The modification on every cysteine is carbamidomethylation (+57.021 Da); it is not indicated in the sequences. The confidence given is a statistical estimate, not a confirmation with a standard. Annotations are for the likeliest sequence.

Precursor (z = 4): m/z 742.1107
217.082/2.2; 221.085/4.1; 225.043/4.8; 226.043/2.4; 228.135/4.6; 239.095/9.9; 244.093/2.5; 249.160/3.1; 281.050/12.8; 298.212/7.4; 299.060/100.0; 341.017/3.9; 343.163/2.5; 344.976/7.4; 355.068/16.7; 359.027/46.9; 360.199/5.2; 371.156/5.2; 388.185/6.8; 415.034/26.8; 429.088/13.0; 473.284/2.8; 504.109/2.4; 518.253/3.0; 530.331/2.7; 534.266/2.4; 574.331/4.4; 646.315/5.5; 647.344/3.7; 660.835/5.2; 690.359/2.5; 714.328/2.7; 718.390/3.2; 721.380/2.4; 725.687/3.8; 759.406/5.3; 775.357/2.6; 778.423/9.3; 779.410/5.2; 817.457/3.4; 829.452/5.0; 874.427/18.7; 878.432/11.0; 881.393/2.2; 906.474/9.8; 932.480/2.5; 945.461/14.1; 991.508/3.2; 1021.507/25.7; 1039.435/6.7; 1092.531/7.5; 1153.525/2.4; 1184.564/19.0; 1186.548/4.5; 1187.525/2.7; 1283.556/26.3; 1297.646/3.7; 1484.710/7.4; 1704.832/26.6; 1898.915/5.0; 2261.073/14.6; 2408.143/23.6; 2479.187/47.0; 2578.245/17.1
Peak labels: y5+ 647.344, y6+ 718.390, y7+ 817.457, y8+ 932.480, y12++ 660.835, y16+ 1704.832, y18+ 1898.915, y21+ 2261.073, y22+ 2408.143, y23+ 2479.187, y24+ 2578.245, b2+ 217.082, b3+ 388.185, b9++ 534.266, b3-NH3+ 371.156, b7-NH3+ 775.357
Best match: TDK[+43.0058]VAFSFQGHPEASPGPHDVAPLFDR [low, 40%]
Precursor neutral mass: 2964.414 Da

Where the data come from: Organism of origin: Pseudomonas aeruginosa BWHPSA046. Sample details: strain: PAO1; material: total cell lysate; extract: streptavidin enrichment of desthiobiotin-clicked proteins. Proteolytic enzyme: trypsin. Acquisition instrument: Q Exactive Plus. Multiply charged fragments may be listed at their singly charged m/z, since the data were charge-deconvoluted.